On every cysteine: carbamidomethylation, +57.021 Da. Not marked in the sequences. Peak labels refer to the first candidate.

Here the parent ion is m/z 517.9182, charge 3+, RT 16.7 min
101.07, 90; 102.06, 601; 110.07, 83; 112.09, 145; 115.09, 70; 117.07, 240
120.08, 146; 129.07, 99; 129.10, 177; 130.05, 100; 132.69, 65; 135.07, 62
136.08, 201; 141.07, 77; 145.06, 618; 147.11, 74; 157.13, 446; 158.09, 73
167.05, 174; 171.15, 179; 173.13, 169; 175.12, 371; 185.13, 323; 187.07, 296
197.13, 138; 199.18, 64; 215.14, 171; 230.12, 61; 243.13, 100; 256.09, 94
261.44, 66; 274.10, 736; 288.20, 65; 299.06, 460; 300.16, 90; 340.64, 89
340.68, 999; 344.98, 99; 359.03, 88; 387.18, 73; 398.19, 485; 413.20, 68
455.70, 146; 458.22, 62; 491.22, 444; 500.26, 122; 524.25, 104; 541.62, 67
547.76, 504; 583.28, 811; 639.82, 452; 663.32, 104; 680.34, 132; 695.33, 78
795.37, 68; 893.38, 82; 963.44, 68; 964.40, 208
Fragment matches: 102.06 immonium E, 112.09 immonium R-NH3, 117.07 a2, 136.08 immonium Y, 145.06 b2, 157.13 internal-LA-CO, 158.09 y1-NH3, 175.12 y1, 185.13 internal-LA, 187.07 internal-GE, 215.14 internal-EL-CO, 243.13 internal-EL, 256.09 b3-H2O, 274.10 b3, 300.16 internal-GEL, 340.68 y5++, 387.18 b4, 398.19 y6++, 455.70 y7++, 458.22 b5, 491.22 y8++, 500.26 y4-NH3, 547.76 y9++, 583.28 y10++, 639.82 y11++, 663.32 y5-NH3, 680.34 y5, 795.37 y6, 893.38 y7-NH3, 964.40 y8-NH3
Proposed peptide: SGELAIADDYGRER
P(correct): 0.99
Also possible: none in contention
Theoretical neutral mass: 1550.7325 Da
Intensity explained: 75%
Cleavages seen: 9 of 13
Neutral mass: 1550.733 Da
Residues the ladder does not order: S1-G2, Y10-E13

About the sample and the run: The peptides come from proteins digested with trypsin. Data were collected with HCD fragmentation on Q Exactive HF.